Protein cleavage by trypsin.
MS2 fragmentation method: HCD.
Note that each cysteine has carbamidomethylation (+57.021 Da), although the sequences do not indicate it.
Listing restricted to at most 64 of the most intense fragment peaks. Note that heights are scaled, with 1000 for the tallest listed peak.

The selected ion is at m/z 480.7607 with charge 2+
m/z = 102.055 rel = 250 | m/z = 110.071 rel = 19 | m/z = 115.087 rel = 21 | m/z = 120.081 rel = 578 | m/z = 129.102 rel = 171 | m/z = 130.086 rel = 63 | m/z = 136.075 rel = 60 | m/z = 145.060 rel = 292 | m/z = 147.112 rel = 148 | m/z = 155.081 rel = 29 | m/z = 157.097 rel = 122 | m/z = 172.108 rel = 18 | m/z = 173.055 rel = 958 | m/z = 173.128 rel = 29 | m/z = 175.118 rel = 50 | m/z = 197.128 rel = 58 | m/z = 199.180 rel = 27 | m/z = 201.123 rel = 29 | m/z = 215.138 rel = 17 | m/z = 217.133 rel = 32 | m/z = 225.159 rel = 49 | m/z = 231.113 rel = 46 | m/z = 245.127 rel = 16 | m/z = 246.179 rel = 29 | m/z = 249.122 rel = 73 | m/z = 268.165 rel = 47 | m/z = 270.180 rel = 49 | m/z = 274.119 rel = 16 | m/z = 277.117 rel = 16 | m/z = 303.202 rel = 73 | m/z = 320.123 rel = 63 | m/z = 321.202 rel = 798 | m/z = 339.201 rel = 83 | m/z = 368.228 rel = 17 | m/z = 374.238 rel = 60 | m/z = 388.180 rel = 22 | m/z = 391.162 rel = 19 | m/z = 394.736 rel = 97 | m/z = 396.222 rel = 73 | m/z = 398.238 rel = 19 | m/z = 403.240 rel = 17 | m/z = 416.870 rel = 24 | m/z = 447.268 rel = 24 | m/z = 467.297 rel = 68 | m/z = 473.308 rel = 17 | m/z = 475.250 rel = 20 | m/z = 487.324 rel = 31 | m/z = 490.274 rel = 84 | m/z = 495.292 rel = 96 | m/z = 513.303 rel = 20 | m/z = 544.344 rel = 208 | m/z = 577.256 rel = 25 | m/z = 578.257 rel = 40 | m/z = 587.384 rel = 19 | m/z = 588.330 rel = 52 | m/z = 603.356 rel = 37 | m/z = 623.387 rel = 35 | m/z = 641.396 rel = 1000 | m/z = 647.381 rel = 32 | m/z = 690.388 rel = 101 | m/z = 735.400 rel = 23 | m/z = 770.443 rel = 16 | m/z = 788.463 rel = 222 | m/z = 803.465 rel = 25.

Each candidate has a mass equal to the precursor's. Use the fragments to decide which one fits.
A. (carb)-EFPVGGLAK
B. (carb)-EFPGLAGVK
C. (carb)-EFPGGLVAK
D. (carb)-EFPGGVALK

Choose B, (carb)-EFPGLAGVK. Matched ions (b and y): 8 for A, 12 for B, 9 for C and 9 for D.

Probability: 99%
Peak assignments:
* 102.055 = Imm-E
* 120.081 = Imm-F
* 129.102 = y1-18
* 130.086 = y1-17
* 145.060 = a1
* 147.112 = y1
* 155.081 = internal PG
* 157.097 = internal GV
* 173.055 = b1
* 217.133 = internal FP-28
* 245.127 = internal FP
* 246.179 = y2
* 268.165 = internal PGL
* 303.202 = y3
* 320.123 = b2
* 321.202 = y7(2+)
* 339.201 = internal PGLA
* 374.238 = y4
* 394.736 = y8(2+)
* 396.222 = internal PGLAG
* 487.324 = y5
* 495.292 = internal PGLAGV
* 544.344 = y6
* 641.396 = y7
* 788.463 = y8